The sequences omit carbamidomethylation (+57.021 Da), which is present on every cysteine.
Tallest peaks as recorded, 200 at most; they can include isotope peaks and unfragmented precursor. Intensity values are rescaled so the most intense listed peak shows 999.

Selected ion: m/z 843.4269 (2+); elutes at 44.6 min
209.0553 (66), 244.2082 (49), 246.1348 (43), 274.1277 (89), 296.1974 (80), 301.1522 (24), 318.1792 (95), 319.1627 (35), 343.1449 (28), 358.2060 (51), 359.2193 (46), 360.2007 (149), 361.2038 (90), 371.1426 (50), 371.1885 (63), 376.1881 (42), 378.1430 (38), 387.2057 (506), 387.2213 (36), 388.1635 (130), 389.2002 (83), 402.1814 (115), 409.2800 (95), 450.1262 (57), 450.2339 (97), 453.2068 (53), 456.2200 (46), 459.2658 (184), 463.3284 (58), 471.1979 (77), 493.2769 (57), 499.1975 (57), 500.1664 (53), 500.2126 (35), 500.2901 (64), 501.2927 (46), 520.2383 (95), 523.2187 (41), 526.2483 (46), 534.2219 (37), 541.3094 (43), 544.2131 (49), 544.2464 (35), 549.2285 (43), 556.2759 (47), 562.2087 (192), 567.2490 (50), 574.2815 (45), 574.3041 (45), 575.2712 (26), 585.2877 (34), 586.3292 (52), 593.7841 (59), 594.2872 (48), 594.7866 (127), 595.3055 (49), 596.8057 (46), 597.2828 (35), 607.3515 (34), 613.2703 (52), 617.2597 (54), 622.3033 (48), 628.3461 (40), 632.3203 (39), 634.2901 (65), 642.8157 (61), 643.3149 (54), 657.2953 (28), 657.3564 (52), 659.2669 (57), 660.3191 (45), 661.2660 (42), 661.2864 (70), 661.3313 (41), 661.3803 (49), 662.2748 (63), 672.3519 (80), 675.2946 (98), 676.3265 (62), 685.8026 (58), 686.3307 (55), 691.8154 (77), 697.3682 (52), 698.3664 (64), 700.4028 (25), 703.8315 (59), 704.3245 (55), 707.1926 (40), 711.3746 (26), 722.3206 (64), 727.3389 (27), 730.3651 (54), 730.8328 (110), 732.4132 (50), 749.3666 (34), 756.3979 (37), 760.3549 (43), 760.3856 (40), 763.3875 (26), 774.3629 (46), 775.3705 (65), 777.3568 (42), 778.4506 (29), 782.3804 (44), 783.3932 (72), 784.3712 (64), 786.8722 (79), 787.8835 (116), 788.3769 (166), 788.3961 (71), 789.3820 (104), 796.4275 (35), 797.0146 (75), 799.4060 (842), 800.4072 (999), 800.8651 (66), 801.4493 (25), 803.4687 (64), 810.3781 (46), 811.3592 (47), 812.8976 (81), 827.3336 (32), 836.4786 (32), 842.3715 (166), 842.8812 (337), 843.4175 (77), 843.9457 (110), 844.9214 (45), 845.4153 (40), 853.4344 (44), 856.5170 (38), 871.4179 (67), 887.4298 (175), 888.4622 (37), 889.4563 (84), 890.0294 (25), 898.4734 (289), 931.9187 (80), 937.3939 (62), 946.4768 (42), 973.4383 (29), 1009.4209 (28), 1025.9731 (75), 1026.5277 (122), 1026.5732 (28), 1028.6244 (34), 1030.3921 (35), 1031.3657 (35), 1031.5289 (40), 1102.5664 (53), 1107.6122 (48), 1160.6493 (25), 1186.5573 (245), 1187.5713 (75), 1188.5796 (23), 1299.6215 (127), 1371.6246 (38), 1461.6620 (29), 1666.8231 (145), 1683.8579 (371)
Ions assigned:
| m/z | ion |
|---|---|
| 360.2007 | y_3 |
| 459.2658 | y_4 |
| 799.4060 | y_7 |
| 898.4734 | y_8 |
| 1026.5277 | y_9 |
| 1186.5573 | y_10 |
| 593.7841 | y_10(2+) |
| 786.8722 | y_13(2+) |
| 387.2057 | b_3 |
| 500.2901 | b_4 |
| 660.3191 | b_5 |
| 788.3769 | b_6 |
| 556.2759 | y_5-18 |
| 782.3804 | y_7-17 |
| 632.3203 | a_5 |
| 760.3856 | a_6 |
| 388.1635 | int. CQV |
| 402.1814 | int. LCQ |
| 562.2087 | int. CLCQ |
| 594.2872 | y_10(2+) iso1 |
| 789.3820 | b_6 iso1 |
Interpretation: IICLCQVPQDVANR
Confidence: 0.99
Mods: only the fixed ones; Explained intensity: 27%

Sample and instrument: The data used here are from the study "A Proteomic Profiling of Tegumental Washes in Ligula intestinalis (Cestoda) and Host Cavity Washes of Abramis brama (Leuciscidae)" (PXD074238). Recorded for this sample: extract: PBS wash with protease inhibitors. Proteolysis: trypsin. The experiment used timsTOF Pro as its mass spectrometer.